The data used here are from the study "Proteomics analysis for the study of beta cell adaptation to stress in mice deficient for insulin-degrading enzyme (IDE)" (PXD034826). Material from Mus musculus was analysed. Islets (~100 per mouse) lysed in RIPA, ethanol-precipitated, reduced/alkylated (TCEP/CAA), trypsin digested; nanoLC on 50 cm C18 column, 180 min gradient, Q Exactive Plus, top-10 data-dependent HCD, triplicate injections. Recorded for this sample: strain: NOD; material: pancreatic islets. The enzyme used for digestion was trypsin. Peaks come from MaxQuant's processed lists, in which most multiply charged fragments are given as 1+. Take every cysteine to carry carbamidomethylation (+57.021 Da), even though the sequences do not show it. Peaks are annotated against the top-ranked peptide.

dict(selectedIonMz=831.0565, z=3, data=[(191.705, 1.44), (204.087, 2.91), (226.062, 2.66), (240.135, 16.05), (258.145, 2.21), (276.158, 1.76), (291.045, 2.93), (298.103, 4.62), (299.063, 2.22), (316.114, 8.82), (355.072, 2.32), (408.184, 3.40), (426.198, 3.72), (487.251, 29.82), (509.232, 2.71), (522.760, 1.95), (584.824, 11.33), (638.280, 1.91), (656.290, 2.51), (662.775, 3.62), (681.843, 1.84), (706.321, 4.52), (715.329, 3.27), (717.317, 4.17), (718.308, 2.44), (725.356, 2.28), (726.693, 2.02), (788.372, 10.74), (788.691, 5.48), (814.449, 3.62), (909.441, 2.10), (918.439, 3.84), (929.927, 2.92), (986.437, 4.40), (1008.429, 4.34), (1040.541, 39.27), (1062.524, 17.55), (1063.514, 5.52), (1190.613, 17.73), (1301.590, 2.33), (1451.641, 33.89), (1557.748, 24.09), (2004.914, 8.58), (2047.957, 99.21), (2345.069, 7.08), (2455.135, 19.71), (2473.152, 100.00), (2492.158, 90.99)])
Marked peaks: y2 276.158; y4 487.251; y7 814.449; y9 1040.541; y10^2+ 584.824; y12^2+ 681.843; y13^2+ 725.356; y16^2+ 918.439; y18 2047.957; b3 316.114; b6 656.290; b13 1451.641; b18 2004.914; b21 2345.069; y2-H2O 258.145; y16-H2O^2+ 909.441; b3-H2O 298.103; b4-H2O 426.198; b6-H2O 638.280; b13-H2O^2+ 717.317; b17-H2O^2+ 929.927
Assignment: EGEKPDEKESGDKPEAQKPNEK, carrying a sodium ion in place of a proton (+21.982 Da) at an undetermined site
Confidence: 90%
Other contenders: none
From protein: Hypoxia up-regulated protein 1 (Hyou1, Q9JKR6); Location: 648-669; Organism: Mus musculus